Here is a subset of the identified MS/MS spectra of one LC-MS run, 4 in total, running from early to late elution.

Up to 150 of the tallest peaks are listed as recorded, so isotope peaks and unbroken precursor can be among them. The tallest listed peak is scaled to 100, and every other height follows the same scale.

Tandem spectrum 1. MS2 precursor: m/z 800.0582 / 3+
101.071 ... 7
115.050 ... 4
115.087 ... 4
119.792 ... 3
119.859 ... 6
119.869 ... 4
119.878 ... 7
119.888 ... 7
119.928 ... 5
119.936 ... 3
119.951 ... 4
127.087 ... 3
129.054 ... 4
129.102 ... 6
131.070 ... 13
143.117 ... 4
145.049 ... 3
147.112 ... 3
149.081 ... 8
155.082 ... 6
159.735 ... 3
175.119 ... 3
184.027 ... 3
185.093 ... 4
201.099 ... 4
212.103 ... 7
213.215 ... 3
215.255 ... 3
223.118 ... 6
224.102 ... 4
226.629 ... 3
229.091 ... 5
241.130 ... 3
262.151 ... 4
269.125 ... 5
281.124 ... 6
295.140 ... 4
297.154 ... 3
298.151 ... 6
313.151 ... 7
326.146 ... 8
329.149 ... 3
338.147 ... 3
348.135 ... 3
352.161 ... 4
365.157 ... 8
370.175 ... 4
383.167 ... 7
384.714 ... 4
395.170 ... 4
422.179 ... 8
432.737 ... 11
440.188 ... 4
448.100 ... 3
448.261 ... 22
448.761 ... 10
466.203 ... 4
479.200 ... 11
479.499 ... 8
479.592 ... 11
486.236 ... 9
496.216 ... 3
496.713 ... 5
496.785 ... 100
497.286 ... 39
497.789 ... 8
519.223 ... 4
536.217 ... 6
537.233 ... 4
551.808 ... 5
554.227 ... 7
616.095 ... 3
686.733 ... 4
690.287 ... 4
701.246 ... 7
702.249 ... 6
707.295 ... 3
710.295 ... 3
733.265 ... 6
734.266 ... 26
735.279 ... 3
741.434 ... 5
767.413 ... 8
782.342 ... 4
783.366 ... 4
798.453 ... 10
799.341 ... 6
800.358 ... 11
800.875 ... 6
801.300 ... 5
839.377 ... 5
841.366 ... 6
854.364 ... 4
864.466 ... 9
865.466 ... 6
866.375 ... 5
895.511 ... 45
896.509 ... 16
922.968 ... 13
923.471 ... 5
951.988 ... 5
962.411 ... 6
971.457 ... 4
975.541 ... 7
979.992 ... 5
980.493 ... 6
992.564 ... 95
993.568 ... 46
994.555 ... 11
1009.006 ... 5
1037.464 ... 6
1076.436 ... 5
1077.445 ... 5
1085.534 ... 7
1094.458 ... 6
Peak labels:
147.112	y1+
741.434	y8+
798.453	y9+
895.511	y10+
448.261	y10++
992.564	y11+
496.785	y11++
922.968	y22++
979.992	y24++
1085.534	y27++
115.050	b2+
229.091	b4+
326.146	b5+
383.167	b6+
440.188	b7+
554.227	b9+
1094.458	b17+
129.102	y1-H2O+
975.541	y11-NH3+
365.157	b6-H2O+
422.179	b7-H2O+
479.200	b8-H2O+
536.217	b9-H2O+
690.287	b11-H2O+
962.411	b15-H2O+
1076.436	b17-H2O+
201.099	a4+
298.151	a5+
127.087	internal GP-CO
155.082	internal GP
185.093	internal PS
212.103	internal GGP
269.125	internal GGGP
295.140	internal PSQ-H2O
313.151	internal PSQ
101.071	immonium Q
448.761	y10++ iso1
497.286	y11++ iso1
497.789	y11++ iso2
896.509	y10+ iso1
923.471	y22++ iso1
980.493	y24++ iso1
993.568	y11+ iso1
1077.445	b17-H2O+ iso1
Sequence: GGGGPGGGGPGGGSAGGPSQPPGGGGPGIRK
Confidence: 90%
PTMs: none
Chemical formula: C98H156N36O35
Precursor mass error: -0.3 ppm
Cleavages seen: 12 of 30
Species: Homo sapiens

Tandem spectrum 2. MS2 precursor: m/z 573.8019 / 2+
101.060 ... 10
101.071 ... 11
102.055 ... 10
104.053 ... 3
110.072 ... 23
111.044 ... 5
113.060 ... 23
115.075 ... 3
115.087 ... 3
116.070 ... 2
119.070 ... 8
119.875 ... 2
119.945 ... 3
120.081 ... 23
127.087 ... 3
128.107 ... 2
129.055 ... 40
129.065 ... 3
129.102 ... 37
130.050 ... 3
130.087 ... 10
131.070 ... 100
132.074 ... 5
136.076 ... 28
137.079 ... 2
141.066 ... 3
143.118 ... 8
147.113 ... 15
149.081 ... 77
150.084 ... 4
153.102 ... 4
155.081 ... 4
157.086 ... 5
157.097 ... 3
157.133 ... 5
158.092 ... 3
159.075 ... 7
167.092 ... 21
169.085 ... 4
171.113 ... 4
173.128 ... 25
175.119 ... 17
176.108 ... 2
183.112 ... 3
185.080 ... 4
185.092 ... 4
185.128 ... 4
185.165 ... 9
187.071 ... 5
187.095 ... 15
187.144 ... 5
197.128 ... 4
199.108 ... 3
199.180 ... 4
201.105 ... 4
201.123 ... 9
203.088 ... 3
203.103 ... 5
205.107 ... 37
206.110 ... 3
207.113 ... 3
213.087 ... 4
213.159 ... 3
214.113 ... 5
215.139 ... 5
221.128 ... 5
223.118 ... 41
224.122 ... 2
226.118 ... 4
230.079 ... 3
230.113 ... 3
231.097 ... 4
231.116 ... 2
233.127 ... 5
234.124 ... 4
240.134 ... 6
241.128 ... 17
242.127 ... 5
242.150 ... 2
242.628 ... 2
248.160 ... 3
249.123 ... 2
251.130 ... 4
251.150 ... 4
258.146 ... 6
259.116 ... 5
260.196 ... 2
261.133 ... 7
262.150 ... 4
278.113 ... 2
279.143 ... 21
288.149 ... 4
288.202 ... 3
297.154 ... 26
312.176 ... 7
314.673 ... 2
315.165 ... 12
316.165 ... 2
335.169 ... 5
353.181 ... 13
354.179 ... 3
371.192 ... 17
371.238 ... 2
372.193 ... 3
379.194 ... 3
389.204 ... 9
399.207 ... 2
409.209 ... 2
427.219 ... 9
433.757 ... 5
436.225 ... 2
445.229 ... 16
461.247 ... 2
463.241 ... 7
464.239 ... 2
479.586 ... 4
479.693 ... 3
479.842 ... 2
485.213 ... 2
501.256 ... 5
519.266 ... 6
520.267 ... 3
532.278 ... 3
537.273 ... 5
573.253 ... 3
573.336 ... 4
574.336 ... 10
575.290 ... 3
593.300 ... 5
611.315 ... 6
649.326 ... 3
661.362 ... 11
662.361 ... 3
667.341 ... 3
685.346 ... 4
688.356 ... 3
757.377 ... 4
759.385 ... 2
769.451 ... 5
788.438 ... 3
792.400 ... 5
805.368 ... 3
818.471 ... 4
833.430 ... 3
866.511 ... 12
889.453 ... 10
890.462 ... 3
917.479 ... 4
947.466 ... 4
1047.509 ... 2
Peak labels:
175.119	y1+
461.247	y4+
661.362	y6+
792.400	y7+
889.453	y8+
445.229	y8++
1047.509	y10+
157.097	b2+
258.146	b3+
158.092	y1-NH3+
436.225	y8-H2O++
240.134	b3-H2O+
129.102	a2+
101.071	immonium Q
104.053	immonium M
662.361	y6+ iso1
890.462	y8+ iso1
Sequence: VGTPMSLTGQR
Confidence: 90%
PTMs: none
Chemical formula: C47H83N15O16S
Precursor mass error: +2.6 ppm
Cleavages seen: 7 of 10
Species: Homo sapiens

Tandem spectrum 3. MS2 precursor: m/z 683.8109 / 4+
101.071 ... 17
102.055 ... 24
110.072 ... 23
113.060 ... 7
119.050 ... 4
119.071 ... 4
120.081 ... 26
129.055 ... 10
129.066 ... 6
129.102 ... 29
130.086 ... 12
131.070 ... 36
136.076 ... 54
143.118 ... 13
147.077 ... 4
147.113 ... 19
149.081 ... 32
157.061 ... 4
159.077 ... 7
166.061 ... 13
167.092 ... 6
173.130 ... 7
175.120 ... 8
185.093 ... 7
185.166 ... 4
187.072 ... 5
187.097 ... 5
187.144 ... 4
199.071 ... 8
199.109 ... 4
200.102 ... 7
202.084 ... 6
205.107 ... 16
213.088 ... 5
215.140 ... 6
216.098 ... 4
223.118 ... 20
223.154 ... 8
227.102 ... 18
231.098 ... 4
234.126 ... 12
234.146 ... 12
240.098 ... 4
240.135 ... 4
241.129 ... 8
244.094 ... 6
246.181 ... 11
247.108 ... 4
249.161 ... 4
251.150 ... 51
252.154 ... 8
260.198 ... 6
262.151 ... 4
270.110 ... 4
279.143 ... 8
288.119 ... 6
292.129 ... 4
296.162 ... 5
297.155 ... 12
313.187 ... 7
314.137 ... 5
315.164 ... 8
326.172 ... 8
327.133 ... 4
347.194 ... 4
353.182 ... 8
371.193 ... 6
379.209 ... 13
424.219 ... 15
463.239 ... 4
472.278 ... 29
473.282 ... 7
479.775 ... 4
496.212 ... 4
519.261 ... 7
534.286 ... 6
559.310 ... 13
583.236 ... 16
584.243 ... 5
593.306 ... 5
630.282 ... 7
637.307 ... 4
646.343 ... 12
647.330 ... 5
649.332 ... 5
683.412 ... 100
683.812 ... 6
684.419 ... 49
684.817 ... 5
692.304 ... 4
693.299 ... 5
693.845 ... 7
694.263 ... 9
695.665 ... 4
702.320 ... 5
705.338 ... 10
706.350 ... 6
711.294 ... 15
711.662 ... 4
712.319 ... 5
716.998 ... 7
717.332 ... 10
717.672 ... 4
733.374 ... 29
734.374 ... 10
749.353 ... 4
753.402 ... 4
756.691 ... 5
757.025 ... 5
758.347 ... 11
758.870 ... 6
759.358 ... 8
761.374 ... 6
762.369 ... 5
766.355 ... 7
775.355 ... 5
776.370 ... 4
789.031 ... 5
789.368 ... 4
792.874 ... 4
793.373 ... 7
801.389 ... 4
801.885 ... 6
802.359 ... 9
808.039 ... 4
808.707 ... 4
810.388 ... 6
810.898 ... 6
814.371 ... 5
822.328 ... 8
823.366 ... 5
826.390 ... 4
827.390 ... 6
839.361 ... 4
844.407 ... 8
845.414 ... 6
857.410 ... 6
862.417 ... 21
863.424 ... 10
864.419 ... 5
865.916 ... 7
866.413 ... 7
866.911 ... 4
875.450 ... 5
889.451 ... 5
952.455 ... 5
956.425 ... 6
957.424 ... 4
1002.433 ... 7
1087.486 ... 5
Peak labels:
147.113	y1+
234.146	y2+
496.212	y4+
583.236	y5+
292.129	y5++
711.294	y6+
839.361	y7+
1002.433	y8+
159.077	b2+
288.119	b3+
637.307	b11++
693.845	b12++
801.885	b14++
865.916	b15++
129.102	y1-H2O+
130.086	y1-NH3+
240.098	y4-NH3++
693.299	y6-H2O+
694.263	y6-NH3+
822.328	y7-NH3+
270.110	b3-H2O+
749.353	b13-H2O++
792.874	b14-H2O++
793.373	b14-NH3++
857.410	b15-NH3++
683.812	precursor++++
101.071	immonium Q
102.055	immonium E
136.076	immonium Y
584.243	y5+ iso1
866.413	b15++ iso1
866.911	b15++ iso2
Sequence: TGEEDKKINEELESQYQQSM(+15.99)DSK
Confidence: 90%
PTMs: oxidation on M20
Chemical formula: C111H178N30O48S
Precursor mass error: +0.5 ppm
Cleavages seen: 12 of 22
Species: Homo sapiens

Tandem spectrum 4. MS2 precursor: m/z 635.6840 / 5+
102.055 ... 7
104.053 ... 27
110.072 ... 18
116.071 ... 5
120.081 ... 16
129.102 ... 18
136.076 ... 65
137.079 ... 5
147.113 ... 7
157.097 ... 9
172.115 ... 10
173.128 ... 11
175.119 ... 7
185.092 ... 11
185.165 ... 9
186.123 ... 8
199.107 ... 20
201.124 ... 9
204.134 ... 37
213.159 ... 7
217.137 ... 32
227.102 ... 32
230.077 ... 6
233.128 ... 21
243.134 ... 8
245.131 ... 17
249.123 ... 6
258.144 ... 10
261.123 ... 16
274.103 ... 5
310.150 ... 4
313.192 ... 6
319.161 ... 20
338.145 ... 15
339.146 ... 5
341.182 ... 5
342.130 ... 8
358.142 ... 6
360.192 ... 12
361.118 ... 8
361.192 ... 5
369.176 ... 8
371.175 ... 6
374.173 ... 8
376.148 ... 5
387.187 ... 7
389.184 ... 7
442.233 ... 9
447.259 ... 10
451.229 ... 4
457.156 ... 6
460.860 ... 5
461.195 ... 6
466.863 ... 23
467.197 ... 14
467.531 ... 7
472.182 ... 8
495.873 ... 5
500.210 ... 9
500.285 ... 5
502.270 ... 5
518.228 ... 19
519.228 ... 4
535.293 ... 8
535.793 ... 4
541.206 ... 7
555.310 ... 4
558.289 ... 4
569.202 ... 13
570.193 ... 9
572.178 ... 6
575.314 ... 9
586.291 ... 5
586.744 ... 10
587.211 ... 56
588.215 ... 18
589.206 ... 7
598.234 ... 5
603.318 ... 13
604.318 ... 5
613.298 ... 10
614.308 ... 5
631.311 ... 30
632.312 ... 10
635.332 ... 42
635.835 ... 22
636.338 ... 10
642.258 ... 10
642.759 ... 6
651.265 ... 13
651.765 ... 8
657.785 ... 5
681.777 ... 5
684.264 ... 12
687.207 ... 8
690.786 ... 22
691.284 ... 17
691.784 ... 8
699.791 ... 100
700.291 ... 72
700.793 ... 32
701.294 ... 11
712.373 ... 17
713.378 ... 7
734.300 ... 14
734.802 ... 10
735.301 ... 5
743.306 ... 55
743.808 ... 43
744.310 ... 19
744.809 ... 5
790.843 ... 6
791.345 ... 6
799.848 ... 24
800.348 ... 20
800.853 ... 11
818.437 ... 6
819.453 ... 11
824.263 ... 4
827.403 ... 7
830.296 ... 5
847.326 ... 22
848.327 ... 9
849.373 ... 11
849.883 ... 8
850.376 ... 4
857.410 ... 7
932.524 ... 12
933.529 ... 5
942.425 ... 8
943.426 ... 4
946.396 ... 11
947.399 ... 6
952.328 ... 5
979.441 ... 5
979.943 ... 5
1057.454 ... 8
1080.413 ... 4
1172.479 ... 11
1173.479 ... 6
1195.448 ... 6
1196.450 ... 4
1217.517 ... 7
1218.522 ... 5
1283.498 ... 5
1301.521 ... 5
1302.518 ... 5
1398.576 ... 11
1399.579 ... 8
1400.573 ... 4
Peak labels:
147.113	y1+
204.134	y2+
319.161	y3+
447.259	y4+
575.314	y5+
712.373	y6+
827.403	y7+
942.425	y8+
1057.454	y9+
1172.479	y10+
586.744	y10++
1301.521	y11+
651.265	y11++
1398.576	y12+
699.791	y12++
466.863	y12+++
743.306	y13++
495.873	y13+++
799.848	y14++
979.441	y17++
245.131	b2+
374.173	b3+
518.228	b5+
631.311	b6+
857.410	b8+
1217.517	b11+
129.102	y1-H2O+
186.123	y2-H2O+
558.289	y5-NH3+
642.258	y11-H2O++
690.786	y12-H2O++
734.300	y13-H2O++
790.843	y14-H2O++
613.298	b6-H2O+
217.137	a2+
603.318	a6+
157.097	internal SP-CO
173.128	internal LS-CO
185.092	internal SP
185.165	internal VL-CO
199.107	internal PE-CO
201.124	internal LS
213.159	internal VL
227.102	internal PE
230.077	internal ND
233.128	internal PY-CO
243.134	internal LE
258.144	internal SGL
261.123	internal PY
274.103	internal ESG
342.130	internal PED
358.142	internal PEM
360.192	internal PYV
361.118	internal MND
376.148	internal DPY
387.187	internal LESG
457.156	internal PEDD
472.182	internal PEMN
587.211	internal PEMND
684.264	internal PEMNDP
687.207	internal PEDDDD
102.055	immonium E
104.053	immonium M
110.072	immonium H
136.076	immonium Y
137.079	immonium Y iso1
361.192	internal PYV iso1
467.197	y12+++ iso1
467.531	y12+++ iso2
519.228	b5+ iso1
588.215	internal PEMND iso1
604.318	a6+ iso1
632.312	b6+ iso1
642.759	y11-H2O++ iso1
651.765	y11++ iso1
691.284	y12-H2O++ iso1
691.784	y12-H2O++ iso2
700.291	y12++ iso1
700.793	y12++ iso2
701.294	y12++ iso3
713.378	y6+ iso1
734.802	y13-H2O++ iso1
735.301	y13-H2O++ iso2
743.808	y13++ iso1
744.310	y13++ iso2
744.809	y13++ iso3
791.345	y14-H2O++ iso1
800.348	y14++ iso1
800.853	y14++ iso2
943.426	y8+ iso1
979.943	y17++ iso1
1173.479	y10+ iso1
1218.522	b11+ iso1
1302.518	y11+ iso1
1399.579	y12+ iso1
1400.573	y12+ iso2
Sequence: MLESGLPEMNDPYVLSPEDDDDHQKDGK
Confidence: 99%
PTMs: none
Chemical formula: C133H204N34O52S2
Precursor mass error: +1.0 ppm
Cleavages seen: 20 of 27
Species: Homo sapiens

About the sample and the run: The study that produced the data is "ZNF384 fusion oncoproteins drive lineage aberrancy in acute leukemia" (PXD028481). The sample originates from Homo sapiens. Digested with trypsin. Which instrument and fragmentation? Q Exactive and HCD.